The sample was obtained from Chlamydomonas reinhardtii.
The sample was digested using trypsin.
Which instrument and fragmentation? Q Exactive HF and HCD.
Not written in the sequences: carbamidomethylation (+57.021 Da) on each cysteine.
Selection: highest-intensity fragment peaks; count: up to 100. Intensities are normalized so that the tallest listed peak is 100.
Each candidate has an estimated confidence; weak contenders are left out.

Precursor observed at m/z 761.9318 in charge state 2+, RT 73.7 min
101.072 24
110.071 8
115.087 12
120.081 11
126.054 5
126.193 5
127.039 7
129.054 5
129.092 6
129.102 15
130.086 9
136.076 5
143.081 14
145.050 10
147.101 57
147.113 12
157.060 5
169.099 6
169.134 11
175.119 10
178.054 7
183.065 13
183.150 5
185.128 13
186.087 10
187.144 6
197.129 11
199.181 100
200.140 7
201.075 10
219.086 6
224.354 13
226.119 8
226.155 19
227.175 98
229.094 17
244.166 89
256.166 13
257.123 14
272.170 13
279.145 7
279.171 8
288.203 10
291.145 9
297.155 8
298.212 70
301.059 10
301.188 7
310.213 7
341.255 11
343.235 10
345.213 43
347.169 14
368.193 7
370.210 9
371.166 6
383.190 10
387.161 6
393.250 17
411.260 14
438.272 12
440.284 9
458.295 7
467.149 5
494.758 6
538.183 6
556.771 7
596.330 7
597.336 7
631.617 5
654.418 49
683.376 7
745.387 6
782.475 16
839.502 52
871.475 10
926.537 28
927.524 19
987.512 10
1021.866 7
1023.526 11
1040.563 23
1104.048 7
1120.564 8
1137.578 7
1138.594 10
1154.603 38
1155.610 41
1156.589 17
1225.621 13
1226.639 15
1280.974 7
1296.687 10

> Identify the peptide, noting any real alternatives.
LLAANNSGGAPVLTPK - 99%

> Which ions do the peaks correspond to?
* 147.113 = y1 +K
* 244.166 = y2 +P
* 345.213 = y3 +T
* 458.295 = y4 +L
* 654.418 = y6 +PV
* 782.475 = y8 +GA
* 839.502 = y9 +G
* 926.537 = y10 +S
* 1040.563 = y11 +N
* 1154.603 = y12 +N
* 1296.687 = y14 +AA
* 227.175 = b2 +LL
* 298.212 = b3 +A
* 597.336 = b6 +ANN
* 129.102 = y1-H2O
* 130.086 = y1-NH3
* 226.155 = y2-H2O
* 440.284 = y4-H2O
* 1137.578 = y12-NH3
* 199.181 = a2
* 115.087 = int AA-CO
* 143.081 = int AA
* 169.099 = int AP
* 169.134 = int PV-CO
* 185.128 = int LA
* 186.087 = int AN
* 197.129 = int PV
* 226.119 = int GAP
* 229.094 = int NN
* 256.166 = int LAA
* 257.123 = int AAN
* 310.213 = int PVL
* 370.210 = int LAAN
* 371.166 = int AANN
* 387.161 = int ANNS
* 411.260 = int PVLT
* 1155.610 = y12 isotope

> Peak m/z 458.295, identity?
That's y4 at m/z 458.295, in other words the last 4 residues (LTPK), charge 1+.